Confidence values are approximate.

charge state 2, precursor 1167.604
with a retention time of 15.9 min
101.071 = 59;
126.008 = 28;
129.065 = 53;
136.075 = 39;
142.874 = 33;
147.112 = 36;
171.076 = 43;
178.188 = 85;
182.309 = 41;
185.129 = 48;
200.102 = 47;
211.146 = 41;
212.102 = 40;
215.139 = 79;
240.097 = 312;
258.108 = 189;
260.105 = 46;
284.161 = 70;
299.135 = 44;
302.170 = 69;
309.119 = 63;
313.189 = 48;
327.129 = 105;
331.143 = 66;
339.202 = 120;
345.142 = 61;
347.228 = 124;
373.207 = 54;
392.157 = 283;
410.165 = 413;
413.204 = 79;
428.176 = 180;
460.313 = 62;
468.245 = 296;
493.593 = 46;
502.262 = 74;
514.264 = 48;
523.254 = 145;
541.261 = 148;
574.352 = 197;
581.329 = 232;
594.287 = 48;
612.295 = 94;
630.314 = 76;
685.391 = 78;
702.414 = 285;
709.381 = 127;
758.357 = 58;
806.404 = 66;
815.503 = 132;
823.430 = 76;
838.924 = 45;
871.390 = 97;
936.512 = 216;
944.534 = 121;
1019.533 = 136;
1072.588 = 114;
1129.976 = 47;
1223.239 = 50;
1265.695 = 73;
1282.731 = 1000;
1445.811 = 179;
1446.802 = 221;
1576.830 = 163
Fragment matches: imm(Q) = 101.07; imm(Y) = 136.08; y1 = 147.11; internal-LA = 185.13; internal-AQ = 200.10; internal-PL = 211.15; internal-TL = 215.14; b2-H2O = 240.10; b2 = 258.11; internal-QM = 260.11; internal-STL-H2O = 284.16; internal-STL = 302.17; b3-H2O = 327.13; internal-AQM = 331.14; internal-PLQ = 339.20; b3 = 345.14; y3 = 347.23; internal-STLA = 373.21; b4-H2O = 428.18; y4 = 460.31; internal-PLQE = 468.25; internal-YPLQ = 502.26; b5-H2O = 541.26; y5 = 574.35; internal-PLQEI = 581.33; b6-H2O = 612.30; b6 = 630.31; y6-NH3 = 685.39; y6 = 702.41; internal-PLQEIQ = 709.38; b7 = 758.36; y7 = 815.50; b8-H2O = 871.39; y16-NH3(2+) = 936.51; y8 = 944.53; y9 = 1072.59; y11-NH3 = 1265.70; y11 = 1282.73; y12 = 1445.81; y12 13C = 1446.80; y13 = 1576.83
Candidate sequences:
1. EQSTLAQMYPLQEIQNLTVK, probability 0.99
Mods: none; Elemental formula: C102H168N26O34S; Matched intensity: 75%; Bond coverage: 14 of 19; Neutral mass: 2333.193 Da

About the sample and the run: Proteins were cut into peptides with trypsin. Note that the instrument was Orbitrap Fusion Lumos.